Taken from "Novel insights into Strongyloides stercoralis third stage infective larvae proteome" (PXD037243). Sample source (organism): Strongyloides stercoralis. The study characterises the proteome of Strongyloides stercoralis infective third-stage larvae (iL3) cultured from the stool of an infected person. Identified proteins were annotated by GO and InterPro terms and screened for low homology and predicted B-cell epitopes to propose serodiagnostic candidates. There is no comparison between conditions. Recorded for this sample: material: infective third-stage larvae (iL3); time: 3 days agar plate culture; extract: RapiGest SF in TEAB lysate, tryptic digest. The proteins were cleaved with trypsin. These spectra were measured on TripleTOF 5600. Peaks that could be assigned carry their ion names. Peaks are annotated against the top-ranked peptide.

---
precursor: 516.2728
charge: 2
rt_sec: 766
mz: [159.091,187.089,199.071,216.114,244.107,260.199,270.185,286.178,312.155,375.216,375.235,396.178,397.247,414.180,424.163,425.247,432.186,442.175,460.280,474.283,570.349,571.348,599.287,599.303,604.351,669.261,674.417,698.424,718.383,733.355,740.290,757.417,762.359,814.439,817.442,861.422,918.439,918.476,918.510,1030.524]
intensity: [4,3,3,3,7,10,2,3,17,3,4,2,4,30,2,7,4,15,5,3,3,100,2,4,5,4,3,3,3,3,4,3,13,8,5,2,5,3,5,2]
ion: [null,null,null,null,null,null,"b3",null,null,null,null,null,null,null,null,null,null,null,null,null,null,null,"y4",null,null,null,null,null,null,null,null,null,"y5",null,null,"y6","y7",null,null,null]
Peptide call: LGVYFYNR
Match probability: 90%
Modified residues: none
Molecular formula: C50H70N12O12
Precursor mass error: +7.2 ppm
Explained intensity: 8%
Cleavages seen: 4 of 7
Neutral mass: 1030.531 Da